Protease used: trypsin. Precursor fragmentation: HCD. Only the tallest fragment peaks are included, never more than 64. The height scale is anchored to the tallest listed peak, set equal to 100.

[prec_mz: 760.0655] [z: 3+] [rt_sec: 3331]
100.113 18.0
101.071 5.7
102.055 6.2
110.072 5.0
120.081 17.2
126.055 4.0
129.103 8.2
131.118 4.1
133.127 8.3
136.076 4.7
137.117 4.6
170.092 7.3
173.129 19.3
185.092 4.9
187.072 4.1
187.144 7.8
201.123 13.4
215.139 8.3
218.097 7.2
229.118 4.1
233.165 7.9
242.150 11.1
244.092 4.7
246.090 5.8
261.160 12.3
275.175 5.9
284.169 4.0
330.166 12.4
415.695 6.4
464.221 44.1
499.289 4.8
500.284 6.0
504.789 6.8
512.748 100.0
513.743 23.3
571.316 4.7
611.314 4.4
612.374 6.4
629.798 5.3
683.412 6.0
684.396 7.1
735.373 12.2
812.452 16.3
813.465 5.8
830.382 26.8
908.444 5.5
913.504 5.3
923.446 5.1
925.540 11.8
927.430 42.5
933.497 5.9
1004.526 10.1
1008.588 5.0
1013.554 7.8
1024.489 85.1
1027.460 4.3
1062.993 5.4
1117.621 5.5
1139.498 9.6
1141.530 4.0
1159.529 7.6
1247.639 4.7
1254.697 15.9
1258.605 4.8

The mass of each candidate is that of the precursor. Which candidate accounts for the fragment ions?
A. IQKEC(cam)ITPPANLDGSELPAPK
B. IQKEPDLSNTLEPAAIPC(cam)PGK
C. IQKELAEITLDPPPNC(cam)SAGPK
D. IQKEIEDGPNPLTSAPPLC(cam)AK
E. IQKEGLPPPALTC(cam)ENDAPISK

Answer: C (IQKELAEITLDPPPNC(cam)SAGPK). Matches among the b and y ions: 3 for A, 2 for B, 13 for C, 4 for D and 2 for E.

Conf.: 99%
Fragment assignments: 830.382 y8, 415.695 y8²⁺, 927.430 y9, 464.221 y9²⁺, 1024.489 y10, 512.748 y10²⁺, 242.150 b2, 499.289 b4, 612.374 b5, 683.412 b6, 812.452 b7, 925.540 b8, 1254.697 b11, 129.103 y1-H2O, 504.789 b9-H2O²⁺, 187.144 internal-IT-CO, 201.123 internal-LD-CO, 215.139 internal-IT, 229.118 internal-LD, 330.166 internal-TLD, 101.071 imm(Q), 102.055 imm(E)